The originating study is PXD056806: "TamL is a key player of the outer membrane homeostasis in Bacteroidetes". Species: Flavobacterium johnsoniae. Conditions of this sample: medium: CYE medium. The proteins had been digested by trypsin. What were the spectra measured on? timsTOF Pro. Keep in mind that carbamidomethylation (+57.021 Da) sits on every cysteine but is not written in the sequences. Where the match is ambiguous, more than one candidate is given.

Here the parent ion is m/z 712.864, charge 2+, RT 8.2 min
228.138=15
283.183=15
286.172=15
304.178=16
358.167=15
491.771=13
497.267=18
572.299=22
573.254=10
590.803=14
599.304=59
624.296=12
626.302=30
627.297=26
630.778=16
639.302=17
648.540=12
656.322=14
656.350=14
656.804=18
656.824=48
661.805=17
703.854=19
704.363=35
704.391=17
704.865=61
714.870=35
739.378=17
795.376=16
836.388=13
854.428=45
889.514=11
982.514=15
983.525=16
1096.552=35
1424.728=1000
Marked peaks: precursor (1424.728) | y10^2 (599.304) | y9 (1096.552) | precursor-NH3^2 (704.363) | y5 (626.302) | b5 (572.299) | precursor-H2O^2 (703.854) | y4 (497.267) | y6 (739.378) | b2 (228.138) | y11^2 (656.322) | y7-NH3 (836.388)
Best match: INTDKNIEGHQR
Est. probability: 0.99
Modifications: none
Molecular formula: C58H97N21O21
Monoisotopic mass: 1423.7168 Da
Backbone bonds with an ion: 7 of 11
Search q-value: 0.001
Observed mass: 1423.713 Da
Stretches of unproven order: D4-K5, G9-R12